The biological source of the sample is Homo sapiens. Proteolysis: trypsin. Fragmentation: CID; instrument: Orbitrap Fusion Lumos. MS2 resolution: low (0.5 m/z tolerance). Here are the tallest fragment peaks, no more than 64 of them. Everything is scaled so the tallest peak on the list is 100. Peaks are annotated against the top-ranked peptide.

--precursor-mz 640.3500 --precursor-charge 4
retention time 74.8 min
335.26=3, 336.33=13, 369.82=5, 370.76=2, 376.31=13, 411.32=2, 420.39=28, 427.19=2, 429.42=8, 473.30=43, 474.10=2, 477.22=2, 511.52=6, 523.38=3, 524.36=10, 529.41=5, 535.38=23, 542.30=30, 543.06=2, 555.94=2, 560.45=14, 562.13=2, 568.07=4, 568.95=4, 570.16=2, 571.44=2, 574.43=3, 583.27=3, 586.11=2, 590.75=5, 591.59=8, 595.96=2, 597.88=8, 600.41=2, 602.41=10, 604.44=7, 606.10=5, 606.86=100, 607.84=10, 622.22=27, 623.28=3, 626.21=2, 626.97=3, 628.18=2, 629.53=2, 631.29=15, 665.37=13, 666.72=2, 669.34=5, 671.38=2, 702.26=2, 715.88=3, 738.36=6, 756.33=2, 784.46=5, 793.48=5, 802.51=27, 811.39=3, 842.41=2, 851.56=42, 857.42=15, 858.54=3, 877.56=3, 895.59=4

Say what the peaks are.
{"336.33": "y4^2+", "376.31": "y1", "429.42": "b7^2+", "477.22": "y2", "560.45": "y8^2+", "574.43": "y3", "665.37": "y10^2+", "669.34": "b5", "671.38": "y4", "715.88": "y11^2+", "738.36": "b6-H2O", "802.51": "y14-H3PO4^2+", "851.56": "y14^2+", "857.42": "b7", "858.54": "b7 isotope", "895.59": "b17-H3PO4^2+"}

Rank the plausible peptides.
[TMT6plex]-TAPVASTPSSTPIPALS[Phospho]PPTK[TMT6plex]
Probability: 0.98
Runners-up: n/a

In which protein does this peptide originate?
Pogo transposable element with ZNF domain (POGZ, Q7Z3K3), residues 429 to 449.

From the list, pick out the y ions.
y1, y2, y3, y4, y8, y10, y11 and y14.

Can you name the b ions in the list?
b5 and b7.